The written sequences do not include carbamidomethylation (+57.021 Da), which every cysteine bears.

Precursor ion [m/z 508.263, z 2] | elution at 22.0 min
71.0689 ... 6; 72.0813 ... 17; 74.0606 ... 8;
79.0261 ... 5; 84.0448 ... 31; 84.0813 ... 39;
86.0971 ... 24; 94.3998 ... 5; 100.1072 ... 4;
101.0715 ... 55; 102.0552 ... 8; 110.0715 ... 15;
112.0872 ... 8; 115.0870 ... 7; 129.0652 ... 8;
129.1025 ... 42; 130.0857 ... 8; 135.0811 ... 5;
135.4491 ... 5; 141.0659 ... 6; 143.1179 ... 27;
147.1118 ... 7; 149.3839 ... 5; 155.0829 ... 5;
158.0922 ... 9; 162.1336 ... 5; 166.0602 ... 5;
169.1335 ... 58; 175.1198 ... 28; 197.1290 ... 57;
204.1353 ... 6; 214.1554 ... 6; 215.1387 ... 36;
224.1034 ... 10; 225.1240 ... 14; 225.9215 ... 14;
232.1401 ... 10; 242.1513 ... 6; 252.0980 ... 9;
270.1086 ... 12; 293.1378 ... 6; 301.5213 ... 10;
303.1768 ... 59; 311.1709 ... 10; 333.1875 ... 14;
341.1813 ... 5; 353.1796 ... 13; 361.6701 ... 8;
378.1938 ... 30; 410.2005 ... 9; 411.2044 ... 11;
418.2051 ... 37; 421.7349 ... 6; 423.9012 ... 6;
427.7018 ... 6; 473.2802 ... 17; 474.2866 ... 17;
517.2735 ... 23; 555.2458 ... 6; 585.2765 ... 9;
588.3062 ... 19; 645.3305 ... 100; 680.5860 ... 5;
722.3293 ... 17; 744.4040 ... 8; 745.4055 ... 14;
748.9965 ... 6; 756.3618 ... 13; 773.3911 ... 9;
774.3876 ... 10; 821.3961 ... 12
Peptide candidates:
* ELQGAVDAGR	secure
Mods: none
Formula: C41H70N14O16
Intensity explained: 48%
Bond coverage: 8 of 9
Taxon: Streptomyces peucetius
Observed mass: 1014.511 Da
Residues the ladder does not order: E1-L2
Peak annotations: 72.0813 = imm V, 84.0448 = imm E-18, 86.0971 = imm L/I, 101.0715 = imm Q, 102.0552 = a1, 112.0872 = imm R-17, 158.0922 = y1-17, 175.1198 = y1, 215.1387 = a2, 225.1240 = b2-18, 232.1401 = y2, 303.1768 = y3, 353.1796 = b3-18, 378.1938 = y8-18^2, 410.2005 = b4-18, 418.2051 = y4, 517.2735 = y5, 588.3062 = y6, 645.3305 = y7, 756.3618 = y8-17, 773.3911 = y8

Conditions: Sample species: Streptomyces peucetius subsp. caesius. Proteins were proteolysed with trypsin. Acquired on Q Exactive HF with HCD.